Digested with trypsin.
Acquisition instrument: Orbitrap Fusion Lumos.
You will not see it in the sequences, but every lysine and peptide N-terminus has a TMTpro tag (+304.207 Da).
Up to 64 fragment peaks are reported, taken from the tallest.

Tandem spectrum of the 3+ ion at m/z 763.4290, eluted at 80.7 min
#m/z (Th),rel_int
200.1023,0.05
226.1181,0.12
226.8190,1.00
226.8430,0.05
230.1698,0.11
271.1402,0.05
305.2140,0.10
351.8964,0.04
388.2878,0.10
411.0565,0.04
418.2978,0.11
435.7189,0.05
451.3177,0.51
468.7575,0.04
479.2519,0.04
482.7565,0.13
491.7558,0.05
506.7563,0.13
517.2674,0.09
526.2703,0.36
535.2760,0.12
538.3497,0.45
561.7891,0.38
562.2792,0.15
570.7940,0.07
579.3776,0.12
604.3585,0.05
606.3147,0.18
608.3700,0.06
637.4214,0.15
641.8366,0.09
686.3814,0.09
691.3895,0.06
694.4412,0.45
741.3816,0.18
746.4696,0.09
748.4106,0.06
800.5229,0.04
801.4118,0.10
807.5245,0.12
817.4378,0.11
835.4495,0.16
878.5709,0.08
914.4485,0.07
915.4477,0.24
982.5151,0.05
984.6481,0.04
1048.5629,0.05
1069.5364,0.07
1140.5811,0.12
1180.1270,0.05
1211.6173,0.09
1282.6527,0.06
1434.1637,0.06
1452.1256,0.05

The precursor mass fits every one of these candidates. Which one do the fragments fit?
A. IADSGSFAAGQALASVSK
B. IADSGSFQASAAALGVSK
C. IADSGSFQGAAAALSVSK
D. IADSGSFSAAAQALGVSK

Which one? D, IADSGSFSAAAQALGVSK.

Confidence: near certain
Assignments: y1 451.3177 | y2 538.3497 | y3 637.4214 | y4 694.4412 | y5 807.5245 | y6 878.5709 | b1 418.2978 | b3 604.3585 | b4 691.3895 | b5 748.4106 | b6 835.4495 | b7 982.5151 | b8 1069.5364 | b9 1140.5811 | b10 1211.6173 | b11 1282.6527 | b6-H2O 817.4378 | internal AAQ 271.1402 | tag ion 305.2140